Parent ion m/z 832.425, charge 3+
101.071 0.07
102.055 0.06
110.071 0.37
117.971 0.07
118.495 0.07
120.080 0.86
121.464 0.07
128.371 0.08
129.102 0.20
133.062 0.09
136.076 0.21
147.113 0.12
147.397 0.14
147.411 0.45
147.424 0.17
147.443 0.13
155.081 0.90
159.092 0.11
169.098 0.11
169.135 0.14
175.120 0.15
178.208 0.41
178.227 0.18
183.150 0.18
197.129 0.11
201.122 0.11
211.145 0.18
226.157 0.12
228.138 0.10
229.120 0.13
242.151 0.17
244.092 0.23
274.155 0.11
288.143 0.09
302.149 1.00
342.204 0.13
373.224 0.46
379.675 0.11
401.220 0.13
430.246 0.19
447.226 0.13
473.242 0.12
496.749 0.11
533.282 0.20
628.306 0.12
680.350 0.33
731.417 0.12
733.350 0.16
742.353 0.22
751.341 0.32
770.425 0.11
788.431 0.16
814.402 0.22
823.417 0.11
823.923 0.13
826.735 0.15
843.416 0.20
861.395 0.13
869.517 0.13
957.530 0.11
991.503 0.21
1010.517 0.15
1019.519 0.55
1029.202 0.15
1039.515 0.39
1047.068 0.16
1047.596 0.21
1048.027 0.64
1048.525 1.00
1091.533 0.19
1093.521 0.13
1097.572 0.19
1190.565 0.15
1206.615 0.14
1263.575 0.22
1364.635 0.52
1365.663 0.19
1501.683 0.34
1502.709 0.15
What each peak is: b3 at 302.149 | y18++ isotope at 1048.525 | b2 at 155.081 | imm(F) at 120.080 | y18++ at 1048.027 | y17++ at 1019.519 | y11 at 1364.635 | a4 at 373.224 | y18-NH3++ at 1039.515 | imm(H) at 110.071 | y12 at 1501.683 | y5 at 680.350 | y12++ at 751.341 | y12-H2O++ at 742.353 | y10 at 1263.575 | imm(Y) at 136.076 | y6 at 843.416 | y4 at 533.282 | y8 at 1091.533 | y19++ at 1097.572 | PL-CO internal at 183.150 | PL internal at 211.145 | y12 isotope at 1502.709 | y1 at 175.120 | parent-NH3+++ at 826.735 | y17-H2O++ at 1010.517 | b4 at 401.220 | a3 at 274.155 | NI internal at 228.138
ID: PGFVGPLVNIHTGDTFYFPNFR, almost certain, 99%
Mods: none
Formula: C120H167N29O30
Bonds covered: 12 of 21
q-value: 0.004
Measured neutral mass: 2494.253 Da
Cleavage: one end was not made by the enzyme
Order not shown by the fragments: P1-G2, P6-I10, G13-D14, T15-F16, P19-F21

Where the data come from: Synthetic tryptic peptides representing human proteins were made in pools of about 1,000 peptides and measured by LC-MS/MS. Runs differ by peptide pool and by fragmentation method (HCD, CID, ETD, EThCD), to build a spectral library for deep-learning spectrum prediction. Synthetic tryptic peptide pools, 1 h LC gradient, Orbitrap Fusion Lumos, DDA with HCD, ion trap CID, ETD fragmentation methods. Recorded for this sample: run type: standard; material: synthetic tryptic peptide pool. Fragmentation = HCD. Material: synthetic peptides.